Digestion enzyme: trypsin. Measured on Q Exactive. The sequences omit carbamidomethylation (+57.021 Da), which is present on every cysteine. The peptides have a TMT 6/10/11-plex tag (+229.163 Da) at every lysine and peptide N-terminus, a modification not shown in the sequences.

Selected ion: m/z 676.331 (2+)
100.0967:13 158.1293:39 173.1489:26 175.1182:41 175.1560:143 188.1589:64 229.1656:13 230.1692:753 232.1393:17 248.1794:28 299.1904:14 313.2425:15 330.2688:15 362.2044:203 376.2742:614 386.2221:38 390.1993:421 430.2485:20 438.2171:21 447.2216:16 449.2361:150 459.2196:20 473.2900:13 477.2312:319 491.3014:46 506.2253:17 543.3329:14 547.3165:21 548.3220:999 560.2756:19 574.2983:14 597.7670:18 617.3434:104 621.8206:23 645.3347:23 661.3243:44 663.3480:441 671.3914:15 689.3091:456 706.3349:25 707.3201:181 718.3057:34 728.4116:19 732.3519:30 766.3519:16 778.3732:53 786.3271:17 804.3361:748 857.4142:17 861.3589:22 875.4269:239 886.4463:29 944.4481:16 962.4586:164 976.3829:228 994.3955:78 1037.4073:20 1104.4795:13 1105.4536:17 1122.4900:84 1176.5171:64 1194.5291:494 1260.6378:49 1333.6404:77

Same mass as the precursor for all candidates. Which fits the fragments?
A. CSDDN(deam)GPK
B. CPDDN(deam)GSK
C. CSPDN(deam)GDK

The answer is C, CSPDN(deam)GDK. How many b and y ions does each candidate match? 7 for A, 4 for B and 14 for C.

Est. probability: 99%
Annotated peaks: whole tag = 230.1692, a1 = 362.2044, y1 = 376.2742, b1 = 390.1993, y6^2 = 438.2171, a2 = 449.2361, b2-H2O = 459.2196, y2-H2O = 473.2900, b2 = 477.2312, y2 = 491.3014, y3 = 548.3220, y4-H2O = 645.3347, y4 = 663.3480, b4 = 689.3091, y5 = 778.3732, b5-H2O = 786.3271, b5 = 804.3361, y6-H2O = 857.4142, b6 = 861.3589, y6 = 875.4269, y7-H2O = 944.4481, y7 = 962.4586, b7 = 976.3829